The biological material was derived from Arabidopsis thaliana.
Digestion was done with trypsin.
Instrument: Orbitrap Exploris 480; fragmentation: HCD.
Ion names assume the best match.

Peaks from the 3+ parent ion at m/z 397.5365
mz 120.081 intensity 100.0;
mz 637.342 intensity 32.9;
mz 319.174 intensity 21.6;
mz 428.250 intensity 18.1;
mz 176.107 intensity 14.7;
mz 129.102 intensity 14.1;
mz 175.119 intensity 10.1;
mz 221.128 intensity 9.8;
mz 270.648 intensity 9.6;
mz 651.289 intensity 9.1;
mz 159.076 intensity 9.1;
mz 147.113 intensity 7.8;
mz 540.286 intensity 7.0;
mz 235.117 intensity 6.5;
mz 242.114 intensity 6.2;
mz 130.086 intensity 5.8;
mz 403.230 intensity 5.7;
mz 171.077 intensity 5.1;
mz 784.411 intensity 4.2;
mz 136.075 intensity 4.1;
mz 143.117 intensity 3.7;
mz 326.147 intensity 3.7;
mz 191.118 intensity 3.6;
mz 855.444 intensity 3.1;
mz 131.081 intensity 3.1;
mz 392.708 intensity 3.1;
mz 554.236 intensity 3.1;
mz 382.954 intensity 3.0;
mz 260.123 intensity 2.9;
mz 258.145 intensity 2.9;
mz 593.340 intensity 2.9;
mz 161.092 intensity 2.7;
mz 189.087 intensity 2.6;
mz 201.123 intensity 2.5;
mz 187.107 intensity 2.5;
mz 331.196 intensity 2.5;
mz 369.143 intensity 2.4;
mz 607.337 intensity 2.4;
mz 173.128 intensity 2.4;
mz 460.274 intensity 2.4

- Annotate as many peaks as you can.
  y1	175.12
y3	403.23
y4	540.29
y4++	270.65
y5	637.34
y5++	319.17
y6	784.41
y6++	392.71
y7	855.44
a2	221.13
int. SA-CO	131.08
int. SA	159.08
int. TS-CO	161.09
int. TS-H2O	171.08
int. TS	189.09
int. PH	235.12
int. TSA-H2O	242.11
int. TSA	260.12
immonium F	120.08

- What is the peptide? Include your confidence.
    FTSAFPHVER [very strong]

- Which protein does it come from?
  Probable elongation factor 1-gamma 2 (At1g57720, Q9FVT2), residues 179 to 188; it is shared, with other genes numbering 2.

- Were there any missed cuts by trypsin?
  Missed cleavages: none.

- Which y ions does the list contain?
  y1, y3, y4, y5, y6 and y7.

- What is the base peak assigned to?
  Peak m/z 120.081 -> immonium F: the immonium ion of phenylalanine.